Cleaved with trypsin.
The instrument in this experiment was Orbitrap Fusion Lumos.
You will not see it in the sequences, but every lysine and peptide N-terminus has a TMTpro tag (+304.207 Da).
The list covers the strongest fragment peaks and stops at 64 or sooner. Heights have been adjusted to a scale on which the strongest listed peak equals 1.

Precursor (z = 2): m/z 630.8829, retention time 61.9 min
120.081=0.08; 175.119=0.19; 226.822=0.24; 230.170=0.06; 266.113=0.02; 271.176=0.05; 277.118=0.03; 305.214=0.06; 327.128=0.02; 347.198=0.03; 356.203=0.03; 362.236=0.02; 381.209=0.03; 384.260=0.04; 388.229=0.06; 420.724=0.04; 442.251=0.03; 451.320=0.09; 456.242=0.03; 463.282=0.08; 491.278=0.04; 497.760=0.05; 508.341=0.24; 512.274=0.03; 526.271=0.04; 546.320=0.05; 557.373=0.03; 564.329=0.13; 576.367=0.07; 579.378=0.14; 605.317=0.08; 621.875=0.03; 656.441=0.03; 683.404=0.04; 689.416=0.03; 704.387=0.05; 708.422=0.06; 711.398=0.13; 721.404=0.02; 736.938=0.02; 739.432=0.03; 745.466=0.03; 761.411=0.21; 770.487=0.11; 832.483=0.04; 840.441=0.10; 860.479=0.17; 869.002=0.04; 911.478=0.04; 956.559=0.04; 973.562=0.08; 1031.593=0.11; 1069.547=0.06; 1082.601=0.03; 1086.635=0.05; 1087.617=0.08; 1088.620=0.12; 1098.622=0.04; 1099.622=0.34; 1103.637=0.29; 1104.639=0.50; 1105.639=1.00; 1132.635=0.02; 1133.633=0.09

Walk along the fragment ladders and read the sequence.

The precursor at m/z 630.8829 with charge 2+ has a neutral mass of 1259.751 Da.

y ions, from the C-terminus, starting at water plus a proton (19.018):
y1 175.119: +156.101 = R
y 557.373: +382.254 = residues not identified by this step
y 656.441: +99.068 = V
y 770.487: +114.046 = N
Gap from the last y ion to MH+: 490.27 = a gap that could be W, or A + D, or E + G, after taking off the terminal +304.21

The b series is read from the N-terminus and starts from a proton (1.007):
b1 362.236: +361.229 = G with the terminal +304.21
b2 491.278: +129.042 = E
b3 605.317: +114.039 = N
b4 704.387: +99.070 = V
b5 761.411: +57.024 = G
b6 860.479: +99.068 = V
b7 973.562: +113.083 = L/I
b8 1086.635: +113.073 = L/I
Whole peptide (MH+, less water) minus the last b ion: 156.11 = R

Assigned peptide GENVGVLLR, theoretical mass 1259.752 Da. Telling L from I takes more than these masses.

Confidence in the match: high
Assigned peaks: y1 at 175.12, y2-NH3 at 271.18, whole tag at 305.21, b1 at 362.24, y3-NH3 at 384.26, a2 at 463.28, b2 at 491.28, y5 at 557.37, b3 at 605.32, parent-H2O++ at 621.88, y6 at 656.44, b4 at 704.39, b5 at 761.41, y7 at 770.49, a6 at 832.48, b6 at 860.48, b7 at 973.56, b8 at 1086.64